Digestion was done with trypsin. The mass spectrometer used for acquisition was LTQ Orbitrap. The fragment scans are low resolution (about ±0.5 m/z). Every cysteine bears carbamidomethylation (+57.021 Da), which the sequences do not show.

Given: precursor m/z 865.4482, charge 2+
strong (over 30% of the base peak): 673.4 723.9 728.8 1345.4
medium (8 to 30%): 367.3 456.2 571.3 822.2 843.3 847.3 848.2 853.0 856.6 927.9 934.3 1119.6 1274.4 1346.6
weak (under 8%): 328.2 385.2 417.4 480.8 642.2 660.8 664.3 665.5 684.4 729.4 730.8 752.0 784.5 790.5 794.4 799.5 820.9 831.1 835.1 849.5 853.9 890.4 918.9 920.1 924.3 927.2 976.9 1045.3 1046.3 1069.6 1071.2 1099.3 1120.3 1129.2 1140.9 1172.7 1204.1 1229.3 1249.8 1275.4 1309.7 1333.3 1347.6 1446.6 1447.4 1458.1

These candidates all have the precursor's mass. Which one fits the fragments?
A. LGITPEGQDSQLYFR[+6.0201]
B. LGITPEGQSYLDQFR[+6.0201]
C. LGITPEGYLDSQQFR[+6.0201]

Select B (LGITPEGQSYLDQFR[+6.0201]). Per candidate, the matched b and y ions number 8 for A, 14 for B and 10 for C.

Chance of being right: 99%
Assignments: 328.2 (y2), 367.3 (b4-H2O), 385.2 (b4), 456.2 (y3), 571.3 (y4), 673.4 (y11^2+), 684.4 (y5), 723.9 (y12^2+), 847.3 (y6), 856.6 (prec-H2O^2+), 934.3 (y7), 1045.3 (y8-NH3), 1119.6 (y9), 1274.4 (b12), 1275.4 (b12 M+1), 1345.4 (y11), 1346.6 (y11 M+1), 1446.6 (y12), 1447.4 (y12 M+1)